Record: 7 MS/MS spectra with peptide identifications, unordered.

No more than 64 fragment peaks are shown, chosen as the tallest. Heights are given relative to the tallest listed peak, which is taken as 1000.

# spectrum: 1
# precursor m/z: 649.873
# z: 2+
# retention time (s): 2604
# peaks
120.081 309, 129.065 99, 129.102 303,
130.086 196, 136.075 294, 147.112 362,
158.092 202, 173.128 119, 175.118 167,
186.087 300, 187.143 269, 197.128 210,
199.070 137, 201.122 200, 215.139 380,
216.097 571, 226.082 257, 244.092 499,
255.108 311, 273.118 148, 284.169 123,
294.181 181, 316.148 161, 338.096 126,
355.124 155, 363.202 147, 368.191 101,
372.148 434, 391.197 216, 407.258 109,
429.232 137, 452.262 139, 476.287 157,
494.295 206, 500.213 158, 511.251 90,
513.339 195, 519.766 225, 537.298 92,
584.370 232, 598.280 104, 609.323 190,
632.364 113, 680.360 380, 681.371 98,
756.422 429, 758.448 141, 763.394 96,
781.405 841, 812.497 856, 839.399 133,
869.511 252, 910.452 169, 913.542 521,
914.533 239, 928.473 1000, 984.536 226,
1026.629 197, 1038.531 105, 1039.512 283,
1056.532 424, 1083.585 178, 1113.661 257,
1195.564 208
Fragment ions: 175.118 -> y1 +R; 812.497 -> y7; 913.542 -> y8 +T; 1026.629 -> y9 +I; 1113.661 -> y10 +S; 186.087 -> b2 +NA; 273.118 -> b3 +S; 255.108 -> b3-H2O; 368.191 -> b4-H2O; 158.092 -> a2
Top hit: NASITPVLNTLR (confidence 90%)
Modifications: none | Elemental formula: C56H99N17O18 | Bonds covered: 5 of 11 | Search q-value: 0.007 | Protein: Hyccin (CELE_D1069.3, Q6A586) | Residues: 163-174 | Residues whose order the peaks leave open: N1-A2, P6-L11
Probably mixed in: ITVDLGDAPAVVK [z=2] - 147.112 -> y1; 215.139 -> b2; 429.232 -> b4; 513.339 -> y5; 756.422 -> y8; 869.511 -> y9; 984.536 -> y10

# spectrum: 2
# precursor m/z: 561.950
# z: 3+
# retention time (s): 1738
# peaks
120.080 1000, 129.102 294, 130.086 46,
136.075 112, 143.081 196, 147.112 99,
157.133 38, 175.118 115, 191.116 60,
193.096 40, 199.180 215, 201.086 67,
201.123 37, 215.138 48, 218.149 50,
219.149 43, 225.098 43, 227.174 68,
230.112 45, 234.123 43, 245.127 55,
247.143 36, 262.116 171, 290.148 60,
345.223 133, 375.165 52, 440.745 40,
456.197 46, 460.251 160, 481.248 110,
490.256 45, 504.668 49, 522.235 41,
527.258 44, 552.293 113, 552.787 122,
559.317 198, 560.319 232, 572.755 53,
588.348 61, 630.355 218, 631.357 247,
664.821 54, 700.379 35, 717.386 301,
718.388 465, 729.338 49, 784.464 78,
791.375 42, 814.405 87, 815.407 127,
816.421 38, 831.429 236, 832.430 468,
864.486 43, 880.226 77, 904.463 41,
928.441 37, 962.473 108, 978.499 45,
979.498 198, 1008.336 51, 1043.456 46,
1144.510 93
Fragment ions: 147.112 -> y1 +K; 527.258 -> y4 +HNE; 928.441 -> y7 +QC[Carbamidomethyl]L; 1043.456 -> y8 +D; 522.235 -> y8++; 1144.510 -> y9 +T; 572.755 -> y9++; 664.821 -> y11++ +AI; 729.338 -> y12++ +E; 227.174 -> b2 +II; 129.102 -> y1-H2O; 130.086 -> y1-NH3; 199.180 -> a2
Top hit: IIEAITDQC[Carbamidomethyl]LHNEK (confidence 90%)
Modifications: carbamidomethylation on C9 | Elemental formula: C71H118N20O25S | Bonds covered: 7 of 13 | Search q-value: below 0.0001 | Protein: Nuclear RNAi defective-3 protein (nrde-3, Q21691) | Residues: 259-272 | Residues whose order the peaks leave open: A4-I5, Q8-L10, H11-E13

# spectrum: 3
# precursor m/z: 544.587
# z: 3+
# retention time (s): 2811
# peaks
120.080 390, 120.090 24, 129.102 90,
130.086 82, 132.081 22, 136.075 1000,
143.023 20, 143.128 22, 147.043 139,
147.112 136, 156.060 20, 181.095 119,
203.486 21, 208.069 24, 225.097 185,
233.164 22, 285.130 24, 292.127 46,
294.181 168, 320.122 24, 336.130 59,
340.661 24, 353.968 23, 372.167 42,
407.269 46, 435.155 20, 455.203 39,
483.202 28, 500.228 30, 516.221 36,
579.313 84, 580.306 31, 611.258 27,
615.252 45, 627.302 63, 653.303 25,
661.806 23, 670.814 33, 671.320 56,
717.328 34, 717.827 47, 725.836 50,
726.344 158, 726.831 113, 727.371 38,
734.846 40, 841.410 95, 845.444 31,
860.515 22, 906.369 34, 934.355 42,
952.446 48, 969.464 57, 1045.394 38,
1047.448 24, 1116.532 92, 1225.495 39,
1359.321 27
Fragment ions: 147.112 -> y1 +K; 294.181 -> y2 +F; 407.269 -> y3 +I; 579.313 -> y5 +GD; 841.410 -> y7 +DF; 969.464 -> y8 +Q; 1116.532 -> y9 +F; 627.302 -> y10++ +H; 670.814 -> y11++ +S; 734.846 -> y12++ +Q; 292.127 -> b2 +YQ; 516.221 -> b4 +SH; 906.369 -> b7 +FQD; 1225.495 -> b10 +FGD; 129.102 -> y1-H2O; 130.086 -> y1-NH3; 952.446 -> y8-NH3; 661.806 -> y11-H2O++; 725.836 -> y12-H2O++; 726.344 -> y12-NH3++; 225.097 -> internal SH; 320.122 -> internal DFG; 372.167 -> internal SHF; 500.228 -> internal QSHF; 120.080 -> immonium F; 136.075 -> immonium Y
Top hit: YQSHFQDFGDIFK (confidence 99%)
Modifications: none | Elemental formula: C77H102N18O22 | Bonds covered: 11 of 12 | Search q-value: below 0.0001 | Protein: Cohesin subunit scc-3 (scc-3, Q19555) | Residues: 895-907 | Residues whose order the peaks leave open: G9-D10

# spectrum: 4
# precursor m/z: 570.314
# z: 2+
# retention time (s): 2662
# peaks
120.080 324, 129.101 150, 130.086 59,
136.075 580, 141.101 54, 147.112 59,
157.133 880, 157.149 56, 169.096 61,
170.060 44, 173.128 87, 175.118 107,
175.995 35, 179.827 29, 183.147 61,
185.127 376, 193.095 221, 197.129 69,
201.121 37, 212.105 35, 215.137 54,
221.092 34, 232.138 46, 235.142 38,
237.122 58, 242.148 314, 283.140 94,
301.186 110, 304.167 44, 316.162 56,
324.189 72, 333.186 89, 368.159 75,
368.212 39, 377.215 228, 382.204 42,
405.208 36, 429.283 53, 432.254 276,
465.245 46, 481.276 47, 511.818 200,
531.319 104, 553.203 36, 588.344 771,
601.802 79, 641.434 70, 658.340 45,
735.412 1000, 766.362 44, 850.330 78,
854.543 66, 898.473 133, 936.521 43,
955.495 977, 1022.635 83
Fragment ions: 175.118 -> y1 +R; 232.138 -> y2 +G; 333.186 -> y3 +T; 432.254 -> y4 +V; 531.319 -> y5 +V; 588.344 -> y6 +G; 735.412 -> y7 +F; 368.212 -> y7++; 898.473 -> y8 +Y; 955.495 -> y9 +G; 185.127 -> b2 +AL; 242.148 -> b3 +G; 405.208 -> b4 +Y; 316.162 -> y3-NH3; 157.133 -> a2; 377.215 -> a4; 173.128 -> internal VT-CO; 193.095 -> internal GY-CO; 201.121 -> internal VT; 221.092 -> internal GY; 368.159 -> internal GYF; 120.080 -> immonium F; 136.075 -> immonium Y
Top hit: ALGYFGVVTGR (confidence 99%)
Modifications: none | Elemental formula: C53H82N14O14 | Bonds covered: 9 of 10 | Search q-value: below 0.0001 | Protein: Dynamin-like GTPase OPA1, mitochondrial (eat-3, Q18965) | Residues: 494-504 | Residues whose order the peaks leave open: A1-L2

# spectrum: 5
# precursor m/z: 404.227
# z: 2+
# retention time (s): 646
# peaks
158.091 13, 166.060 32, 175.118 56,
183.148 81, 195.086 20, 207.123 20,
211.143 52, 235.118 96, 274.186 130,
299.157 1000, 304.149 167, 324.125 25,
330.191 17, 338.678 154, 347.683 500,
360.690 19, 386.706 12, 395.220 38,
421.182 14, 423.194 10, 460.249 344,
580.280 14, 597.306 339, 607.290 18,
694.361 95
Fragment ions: 175.118 -> y1 +R; 274.186 -> y2 +V; 460.249 -> y4 +GE; 597.306 -> y5 +H; 299.157 -> y5++; 694.361 -> y6 +P; 347.683 -> y6++; 211.143 -> b2 +LP; 158.091 -> y1-NH3; 580.280 -> y5-NH3; 338.678 -> y6-H2O++; 330.191 -> b3-H2O; 183.148 -> a2; 395.220 -> prec-H2O++; 195.086 -> internal HG; 207.123 -> internal PH-CO; 235.118 -> internal PH; 421.182 -> internal PHGE; 423.194 -> internal HGEV
Top hit: LPHGEVR (confidence 99%)
Modifications: none | Elemental formula: C35H58N12O10 | Bonds covered: 5 of 6 | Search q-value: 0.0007 | Residues whose order the peaks leave open: G4-E5

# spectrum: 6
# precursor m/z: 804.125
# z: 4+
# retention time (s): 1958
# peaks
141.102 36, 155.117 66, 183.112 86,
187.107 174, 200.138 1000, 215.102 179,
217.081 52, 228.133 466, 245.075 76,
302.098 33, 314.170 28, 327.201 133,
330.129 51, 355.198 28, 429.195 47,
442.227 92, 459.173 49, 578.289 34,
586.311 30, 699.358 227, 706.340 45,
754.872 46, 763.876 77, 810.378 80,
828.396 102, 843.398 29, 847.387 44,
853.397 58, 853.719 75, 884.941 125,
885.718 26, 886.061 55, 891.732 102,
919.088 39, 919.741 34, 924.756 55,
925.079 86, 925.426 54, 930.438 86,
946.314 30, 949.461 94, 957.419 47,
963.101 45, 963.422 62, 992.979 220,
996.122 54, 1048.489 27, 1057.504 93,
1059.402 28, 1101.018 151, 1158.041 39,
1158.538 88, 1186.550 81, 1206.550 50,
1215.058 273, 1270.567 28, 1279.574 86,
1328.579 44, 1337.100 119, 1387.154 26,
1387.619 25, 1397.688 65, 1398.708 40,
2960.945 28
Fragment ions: 578.289 -> y5; 706.340 -> y6 +Q; 843.398 -> y7 +H; 930.438 -> y8 +S; 586.311 -> y10++ +KI; 1397.688 -> y12 +PE; 699.358 -> y12++; 763.876 -> y13++ +E; 828.396 -> y14++ +E; 884.941 -> y15++ +L; 949.461 -> y16++ +E; 992.979 -> y17++ +S; 1057.504 -> y18++ +E; 1101.018 -> y19++ +S; 1158.041 -> y20++ +N; 1186.550 -> y21++ +G; 1215.058 -> y22++ +G; 810.378 -> y22+++; 1279.574 -> y23++ +E; 853.397 -> y23+++; 1337.100 -> y24++ +D; 891.732 -> y24+++; 924.756 -> y25+++ +V; 963.101 -> y26+++ +D; 996.122 -> y27+++ +V; 228.133 -> b2 +NI; 327.201 -> b3 +V; 442.227 -> b4 +D; 754.872 -> y13-H2O++; 1048.489 -> y18-H2O++; 1206.550 -> y22-NH3++; 1270.567 -> y23-H2O++; 1328.579 -> y24-NH3++; 200.138 -> a2; 187.107 -> internal VD-CO; 215.102 -> internal VD; 217.081 -> internal SE; 245.075 -> internal DE; 302.098 -> internal DEG; 314.170 -> internal VDV; 330.129 -> internal DVD; 355.198 -> internal PEK; 429.195 -> internal VDVD; 459.173 -> internal DVDE; 1158.538 -> y20++ 13C
Top hit: NIVDVDEGGNSESELEEPEKISHQQSSTR (confidence 99%)
Modifications: none | Elemental formula: C130H209N39O56 | Bonds covered: 21 of 28 | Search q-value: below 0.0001 | Protein: Importin subunit alpha-2 (ima-2, P91276) | Residues: 59-87 | Residues whose order the peaks leave open: N1-I2, P18-E19, K20-I21, Q25-R29

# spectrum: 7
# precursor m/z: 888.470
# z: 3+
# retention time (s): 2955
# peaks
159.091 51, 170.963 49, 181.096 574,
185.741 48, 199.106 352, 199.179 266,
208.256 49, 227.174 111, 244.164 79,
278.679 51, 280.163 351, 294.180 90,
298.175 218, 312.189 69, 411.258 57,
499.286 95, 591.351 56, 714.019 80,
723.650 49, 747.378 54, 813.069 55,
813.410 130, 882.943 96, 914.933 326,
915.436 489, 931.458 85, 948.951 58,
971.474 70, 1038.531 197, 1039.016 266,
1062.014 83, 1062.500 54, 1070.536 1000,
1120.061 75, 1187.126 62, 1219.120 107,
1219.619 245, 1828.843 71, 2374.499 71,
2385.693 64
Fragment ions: 244.164 -> y2 +PK; 499.286 -> y5 +PSA; 931.458 -> y8 +M[Oxidation]RE; 1828.843 -> y16; 914.933 -> y16++; 971.474 -> y17++ +I; 1070.536 -> y19++ +PT; 1120.061 -> y20++ +V; 1219.120 -> y22++ +PT; 227.174 -> b2 +II; 298.175 -> y3-NH3; 1038.531 -> y19-CH4SO++; 1062.014 -> y19-NH3++; 199.179 -> a2; 181.096 -> internal PT-H2O; 199.106 -> internal PT; 294.180 -> internal IPT-H2O; 312.189 -> internal IPT; 411.258 -> internal IPTV; 915.436 -> y16++ 13C; 1219.619 -> y22++ 13C
Top hit: IIPTVPTIPLETQDVDM[Oxidation]REPSAPK (confidence 90%)
Modifications: oxidation on M17 | Elemental formula: C117H195N29O39S | Bonds covered: 8 of 23 | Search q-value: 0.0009 | Protein: VWFA domain-containing protein (CELE_R07E4.5, Q21816) | Residues: 485-508 | Residues whose order the peaks leave open: P3-T4, P6-T7, P9-D16, M17-E19, P20-A22, P23-K24

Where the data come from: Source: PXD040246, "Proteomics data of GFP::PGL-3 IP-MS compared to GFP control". The sample material stems from Caenorhabditis elegans. Conditions of this sample: material: embryos; treatment: heat stress (26 °C); extract: GFP-Trap immunoprecipitation. enzyme=trypsin. Mass spectrometer: Orbitrap Exploris 480. Fragmentation method: HCD.